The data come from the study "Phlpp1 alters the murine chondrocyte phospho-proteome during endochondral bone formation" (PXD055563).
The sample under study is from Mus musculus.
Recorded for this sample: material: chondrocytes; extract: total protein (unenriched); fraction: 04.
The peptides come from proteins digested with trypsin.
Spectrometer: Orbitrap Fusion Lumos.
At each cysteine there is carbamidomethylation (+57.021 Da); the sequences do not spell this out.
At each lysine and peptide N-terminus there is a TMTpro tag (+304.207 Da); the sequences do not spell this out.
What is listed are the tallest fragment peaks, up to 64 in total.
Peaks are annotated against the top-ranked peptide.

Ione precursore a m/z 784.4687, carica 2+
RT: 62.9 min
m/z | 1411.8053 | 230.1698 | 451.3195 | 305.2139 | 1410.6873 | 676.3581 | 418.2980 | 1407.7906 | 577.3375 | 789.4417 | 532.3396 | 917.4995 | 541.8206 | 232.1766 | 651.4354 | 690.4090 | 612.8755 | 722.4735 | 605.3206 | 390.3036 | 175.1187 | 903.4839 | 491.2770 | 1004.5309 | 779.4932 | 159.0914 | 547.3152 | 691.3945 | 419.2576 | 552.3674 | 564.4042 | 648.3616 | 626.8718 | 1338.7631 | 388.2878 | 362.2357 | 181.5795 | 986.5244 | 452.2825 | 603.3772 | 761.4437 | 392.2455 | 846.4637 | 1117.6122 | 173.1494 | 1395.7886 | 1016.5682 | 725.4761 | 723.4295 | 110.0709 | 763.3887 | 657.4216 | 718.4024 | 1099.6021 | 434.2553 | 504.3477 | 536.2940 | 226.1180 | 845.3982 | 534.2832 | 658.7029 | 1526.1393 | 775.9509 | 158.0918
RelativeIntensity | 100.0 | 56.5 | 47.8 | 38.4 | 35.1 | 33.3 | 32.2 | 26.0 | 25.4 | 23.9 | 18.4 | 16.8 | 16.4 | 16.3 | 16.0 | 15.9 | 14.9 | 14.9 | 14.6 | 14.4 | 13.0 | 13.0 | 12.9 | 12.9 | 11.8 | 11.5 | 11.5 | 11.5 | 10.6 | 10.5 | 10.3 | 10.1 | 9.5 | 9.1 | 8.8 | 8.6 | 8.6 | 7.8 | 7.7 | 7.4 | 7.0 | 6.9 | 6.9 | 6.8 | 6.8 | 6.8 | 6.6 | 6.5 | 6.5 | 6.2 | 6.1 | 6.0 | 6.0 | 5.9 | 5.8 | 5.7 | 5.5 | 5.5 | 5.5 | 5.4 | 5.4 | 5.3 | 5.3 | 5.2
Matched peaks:
305.2139  intact tag
419.2576  b1
451.3195  y1
547.3152  b2
564.4042  y2
648.3616  a3
651.4354  y3
676.3581  b3
761.4437  a4
775.9509  p-NH3²⁺
779.4932  y4
789.4417  b4
917.4995  b5
986.5244  b6-H2O
1004.5309  b6
1099.6021  b7-H2O
1117.6122  b7
Likeliest peptide: NQEIQSLK
Confidence: 99%
Modified residues: only the fixed ones
Molecular formula: C56[13C]14H120N14[15N]4O21
Calculated mass: 1566.9227 Da
Intensity explained: 30%
Bond coverage: 7 of 7
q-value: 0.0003
Source protein: A-kinase anchor protein 9 (Akap9, Q70FJ1)
Location: 349-356
Neutral mass: 1566.923 Da